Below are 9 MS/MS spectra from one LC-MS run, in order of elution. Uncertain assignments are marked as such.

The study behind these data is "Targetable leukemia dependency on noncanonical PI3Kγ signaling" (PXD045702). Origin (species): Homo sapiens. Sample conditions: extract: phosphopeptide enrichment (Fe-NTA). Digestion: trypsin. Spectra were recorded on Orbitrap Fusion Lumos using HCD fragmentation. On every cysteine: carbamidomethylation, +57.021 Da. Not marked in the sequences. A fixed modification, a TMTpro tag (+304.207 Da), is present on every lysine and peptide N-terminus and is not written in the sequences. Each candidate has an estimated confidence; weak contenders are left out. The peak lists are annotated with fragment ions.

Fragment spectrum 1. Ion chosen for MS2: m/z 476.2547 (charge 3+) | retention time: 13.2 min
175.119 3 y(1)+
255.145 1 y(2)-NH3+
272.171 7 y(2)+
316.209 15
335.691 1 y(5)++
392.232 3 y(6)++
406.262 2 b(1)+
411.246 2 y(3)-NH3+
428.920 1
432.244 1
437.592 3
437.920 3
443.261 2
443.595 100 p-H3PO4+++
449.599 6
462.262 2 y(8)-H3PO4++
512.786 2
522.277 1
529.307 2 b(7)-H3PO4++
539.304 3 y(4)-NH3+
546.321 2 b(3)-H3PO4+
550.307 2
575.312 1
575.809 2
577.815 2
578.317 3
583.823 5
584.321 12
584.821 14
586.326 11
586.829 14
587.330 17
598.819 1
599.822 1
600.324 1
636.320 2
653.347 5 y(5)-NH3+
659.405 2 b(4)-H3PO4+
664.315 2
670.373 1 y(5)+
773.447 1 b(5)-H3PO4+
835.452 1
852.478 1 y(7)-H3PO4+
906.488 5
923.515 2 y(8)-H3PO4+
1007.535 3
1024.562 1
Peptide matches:
- TAS[Phospho]LNQRPR	very strong, 99%

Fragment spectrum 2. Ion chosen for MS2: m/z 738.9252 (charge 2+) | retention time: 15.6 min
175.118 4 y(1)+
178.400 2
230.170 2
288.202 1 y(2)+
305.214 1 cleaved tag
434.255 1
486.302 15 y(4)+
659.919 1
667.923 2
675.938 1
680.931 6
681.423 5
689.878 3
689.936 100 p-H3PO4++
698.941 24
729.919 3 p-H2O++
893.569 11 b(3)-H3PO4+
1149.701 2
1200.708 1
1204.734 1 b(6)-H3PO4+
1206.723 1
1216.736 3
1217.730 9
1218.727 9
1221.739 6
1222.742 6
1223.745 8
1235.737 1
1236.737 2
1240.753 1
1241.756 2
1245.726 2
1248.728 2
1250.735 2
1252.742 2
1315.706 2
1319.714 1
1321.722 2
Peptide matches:
- SKS[Phospho]PTLR	strong, 85%
- S[Phospho]KSPTLR	very weak, 10%
The doubt is over which residue is modified.

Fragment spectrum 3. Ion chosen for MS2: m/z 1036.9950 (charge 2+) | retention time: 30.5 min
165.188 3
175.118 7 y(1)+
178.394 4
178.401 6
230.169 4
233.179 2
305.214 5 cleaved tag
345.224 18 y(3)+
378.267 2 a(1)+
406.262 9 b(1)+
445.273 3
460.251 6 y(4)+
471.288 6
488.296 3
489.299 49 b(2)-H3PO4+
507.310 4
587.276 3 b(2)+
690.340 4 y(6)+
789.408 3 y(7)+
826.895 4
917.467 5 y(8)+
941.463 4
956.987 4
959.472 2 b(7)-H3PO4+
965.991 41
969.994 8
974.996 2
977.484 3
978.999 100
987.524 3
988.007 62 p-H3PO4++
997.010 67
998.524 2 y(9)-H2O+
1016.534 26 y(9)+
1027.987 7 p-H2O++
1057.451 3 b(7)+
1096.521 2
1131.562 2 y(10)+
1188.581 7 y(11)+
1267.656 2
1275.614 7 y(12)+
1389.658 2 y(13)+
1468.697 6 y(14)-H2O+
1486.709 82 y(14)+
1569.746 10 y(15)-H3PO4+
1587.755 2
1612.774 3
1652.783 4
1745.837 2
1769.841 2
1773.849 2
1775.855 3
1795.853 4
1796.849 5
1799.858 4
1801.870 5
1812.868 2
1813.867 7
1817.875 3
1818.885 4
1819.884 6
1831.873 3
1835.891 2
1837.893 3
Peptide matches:
- TT[Phospho]PNSGDVQVTEDAVR	very strong, 99%

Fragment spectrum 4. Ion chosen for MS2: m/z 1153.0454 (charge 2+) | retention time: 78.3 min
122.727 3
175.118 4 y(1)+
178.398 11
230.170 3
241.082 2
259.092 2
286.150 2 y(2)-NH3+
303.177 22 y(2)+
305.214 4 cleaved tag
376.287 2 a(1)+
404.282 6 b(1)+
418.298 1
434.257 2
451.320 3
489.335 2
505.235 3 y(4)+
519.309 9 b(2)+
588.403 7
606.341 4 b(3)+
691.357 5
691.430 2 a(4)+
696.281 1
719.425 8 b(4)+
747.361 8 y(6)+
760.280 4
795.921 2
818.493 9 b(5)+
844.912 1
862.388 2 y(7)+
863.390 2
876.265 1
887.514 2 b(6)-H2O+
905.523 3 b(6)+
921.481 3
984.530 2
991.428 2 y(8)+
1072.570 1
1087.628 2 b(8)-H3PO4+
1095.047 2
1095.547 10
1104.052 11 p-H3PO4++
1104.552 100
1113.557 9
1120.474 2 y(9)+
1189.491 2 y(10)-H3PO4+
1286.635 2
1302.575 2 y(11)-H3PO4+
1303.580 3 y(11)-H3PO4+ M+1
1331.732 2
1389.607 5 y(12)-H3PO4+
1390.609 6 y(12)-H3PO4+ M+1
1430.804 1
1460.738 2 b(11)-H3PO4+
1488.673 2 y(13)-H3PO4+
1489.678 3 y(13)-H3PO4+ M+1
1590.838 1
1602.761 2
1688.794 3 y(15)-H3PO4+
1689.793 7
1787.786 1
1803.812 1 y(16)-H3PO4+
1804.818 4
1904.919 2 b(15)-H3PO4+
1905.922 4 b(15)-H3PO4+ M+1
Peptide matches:
- VDSLVSLS[Phospho]EEDLESDQR	very strong, 99%

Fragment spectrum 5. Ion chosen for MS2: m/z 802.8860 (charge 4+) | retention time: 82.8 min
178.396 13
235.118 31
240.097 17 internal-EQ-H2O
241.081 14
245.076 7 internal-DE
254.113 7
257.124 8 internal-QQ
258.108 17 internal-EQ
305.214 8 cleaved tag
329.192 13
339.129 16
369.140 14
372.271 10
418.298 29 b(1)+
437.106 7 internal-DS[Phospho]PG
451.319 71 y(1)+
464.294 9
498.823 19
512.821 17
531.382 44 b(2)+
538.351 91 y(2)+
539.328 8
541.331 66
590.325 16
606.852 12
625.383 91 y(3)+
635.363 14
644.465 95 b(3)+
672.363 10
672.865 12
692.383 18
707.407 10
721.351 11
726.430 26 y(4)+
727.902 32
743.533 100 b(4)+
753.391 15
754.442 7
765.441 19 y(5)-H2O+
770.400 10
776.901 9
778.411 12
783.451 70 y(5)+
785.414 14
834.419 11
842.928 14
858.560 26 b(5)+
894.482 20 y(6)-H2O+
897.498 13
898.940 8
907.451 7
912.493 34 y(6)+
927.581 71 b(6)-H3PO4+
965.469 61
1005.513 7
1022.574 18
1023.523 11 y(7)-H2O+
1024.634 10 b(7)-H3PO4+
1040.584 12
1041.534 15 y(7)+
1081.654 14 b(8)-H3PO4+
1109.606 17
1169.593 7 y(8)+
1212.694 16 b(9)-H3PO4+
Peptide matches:
- ILLVDS[Phospho]PGMGNADDEQQEEGTSSK	very strong, 99%

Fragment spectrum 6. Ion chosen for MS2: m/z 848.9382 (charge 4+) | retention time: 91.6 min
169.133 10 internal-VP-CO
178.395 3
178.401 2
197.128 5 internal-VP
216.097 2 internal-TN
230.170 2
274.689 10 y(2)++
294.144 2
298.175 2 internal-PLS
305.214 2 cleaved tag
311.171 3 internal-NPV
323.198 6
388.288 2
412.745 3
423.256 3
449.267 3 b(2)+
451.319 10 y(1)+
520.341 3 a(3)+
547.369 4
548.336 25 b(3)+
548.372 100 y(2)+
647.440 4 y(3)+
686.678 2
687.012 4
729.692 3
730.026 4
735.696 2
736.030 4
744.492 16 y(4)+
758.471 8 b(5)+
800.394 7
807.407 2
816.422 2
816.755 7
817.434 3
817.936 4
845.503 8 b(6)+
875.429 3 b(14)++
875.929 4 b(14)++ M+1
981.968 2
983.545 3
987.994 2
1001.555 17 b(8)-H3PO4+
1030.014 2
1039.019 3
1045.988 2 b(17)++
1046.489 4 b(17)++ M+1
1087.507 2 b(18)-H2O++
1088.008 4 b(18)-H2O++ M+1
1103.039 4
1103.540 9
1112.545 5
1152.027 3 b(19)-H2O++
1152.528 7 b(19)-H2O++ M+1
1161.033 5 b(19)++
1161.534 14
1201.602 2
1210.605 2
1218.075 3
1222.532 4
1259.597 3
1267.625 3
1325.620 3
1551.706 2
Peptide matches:
- GSVPLSSS[Phospho]PPATHFPDETEITNPVPK	moderate, 70%
- GSVPLSS[Phospho]SPPATHFPDETEITNPVPK	very weak, 15%
- another sequence or form	very weak, 15%
The doubt is over which residue is modified.

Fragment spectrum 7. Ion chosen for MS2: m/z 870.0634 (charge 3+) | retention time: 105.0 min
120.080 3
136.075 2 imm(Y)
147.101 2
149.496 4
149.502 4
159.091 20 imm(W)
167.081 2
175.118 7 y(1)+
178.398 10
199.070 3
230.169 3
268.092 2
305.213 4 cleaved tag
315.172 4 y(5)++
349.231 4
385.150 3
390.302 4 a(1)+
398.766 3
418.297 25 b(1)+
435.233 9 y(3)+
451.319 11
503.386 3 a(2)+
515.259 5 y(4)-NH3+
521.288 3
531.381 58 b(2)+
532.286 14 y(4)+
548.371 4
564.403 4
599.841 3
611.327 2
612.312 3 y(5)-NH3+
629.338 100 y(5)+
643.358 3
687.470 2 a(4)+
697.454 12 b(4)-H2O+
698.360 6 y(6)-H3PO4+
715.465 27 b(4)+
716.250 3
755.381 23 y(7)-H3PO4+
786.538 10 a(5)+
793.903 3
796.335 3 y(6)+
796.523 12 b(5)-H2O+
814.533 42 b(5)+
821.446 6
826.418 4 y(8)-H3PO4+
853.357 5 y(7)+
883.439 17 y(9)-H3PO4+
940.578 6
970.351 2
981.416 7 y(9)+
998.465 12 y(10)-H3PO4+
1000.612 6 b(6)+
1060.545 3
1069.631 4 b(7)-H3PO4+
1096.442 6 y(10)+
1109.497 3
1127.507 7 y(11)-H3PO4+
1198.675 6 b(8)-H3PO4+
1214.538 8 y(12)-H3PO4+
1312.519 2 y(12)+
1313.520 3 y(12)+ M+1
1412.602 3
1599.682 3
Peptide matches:
- LLPSVWS[Phospho]ESEDGAGS[Phospho]PPPYR	very strong, 99%

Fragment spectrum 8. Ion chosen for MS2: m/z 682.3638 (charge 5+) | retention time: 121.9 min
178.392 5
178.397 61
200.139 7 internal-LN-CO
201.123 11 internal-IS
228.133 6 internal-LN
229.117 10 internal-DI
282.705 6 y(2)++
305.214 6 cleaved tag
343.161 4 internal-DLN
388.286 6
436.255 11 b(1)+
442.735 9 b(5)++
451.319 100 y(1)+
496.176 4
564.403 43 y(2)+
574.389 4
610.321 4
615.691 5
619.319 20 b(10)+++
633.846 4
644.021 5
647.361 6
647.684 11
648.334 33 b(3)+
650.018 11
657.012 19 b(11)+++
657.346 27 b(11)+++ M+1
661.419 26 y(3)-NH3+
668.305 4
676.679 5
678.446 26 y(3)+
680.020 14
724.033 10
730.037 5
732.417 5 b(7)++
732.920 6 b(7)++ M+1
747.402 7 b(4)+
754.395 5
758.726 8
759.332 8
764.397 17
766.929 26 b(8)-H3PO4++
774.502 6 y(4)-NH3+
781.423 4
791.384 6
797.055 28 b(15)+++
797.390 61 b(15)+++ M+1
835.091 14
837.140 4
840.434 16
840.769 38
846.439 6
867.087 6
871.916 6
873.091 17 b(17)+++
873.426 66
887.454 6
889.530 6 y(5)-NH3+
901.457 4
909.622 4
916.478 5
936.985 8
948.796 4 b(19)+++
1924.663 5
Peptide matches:
- MPDVHFKS[Phospho]PQISMSDIDLNLK	strong, 95%

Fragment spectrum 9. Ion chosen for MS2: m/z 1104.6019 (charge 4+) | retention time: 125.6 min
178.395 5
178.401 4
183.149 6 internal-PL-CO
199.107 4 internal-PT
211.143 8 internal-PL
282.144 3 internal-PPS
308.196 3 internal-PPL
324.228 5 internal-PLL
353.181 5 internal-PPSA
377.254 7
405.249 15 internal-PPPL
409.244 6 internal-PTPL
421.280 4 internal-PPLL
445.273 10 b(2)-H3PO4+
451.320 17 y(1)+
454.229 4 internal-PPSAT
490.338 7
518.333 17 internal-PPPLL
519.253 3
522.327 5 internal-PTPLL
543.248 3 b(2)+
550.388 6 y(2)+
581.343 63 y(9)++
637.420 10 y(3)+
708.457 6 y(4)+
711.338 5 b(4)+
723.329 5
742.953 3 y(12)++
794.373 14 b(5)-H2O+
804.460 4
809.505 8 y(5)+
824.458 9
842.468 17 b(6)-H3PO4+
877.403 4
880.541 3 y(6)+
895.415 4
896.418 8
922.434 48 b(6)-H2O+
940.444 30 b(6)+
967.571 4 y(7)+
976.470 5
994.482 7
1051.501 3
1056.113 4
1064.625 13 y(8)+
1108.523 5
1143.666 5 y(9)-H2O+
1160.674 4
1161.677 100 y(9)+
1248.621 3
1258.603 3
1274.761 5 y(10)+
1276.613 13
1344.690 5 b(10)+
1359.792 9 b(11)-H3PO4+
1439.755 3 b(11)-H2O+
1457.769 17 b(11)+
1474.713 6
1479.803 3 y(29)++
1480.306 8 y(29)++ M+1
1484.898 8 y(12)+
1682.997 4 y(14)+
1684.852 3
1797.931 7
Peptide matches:
- AS[Phospho]PATQPPPLLPPSATGPDATVGGPAPTPLLPPSATASVK	strong, 90%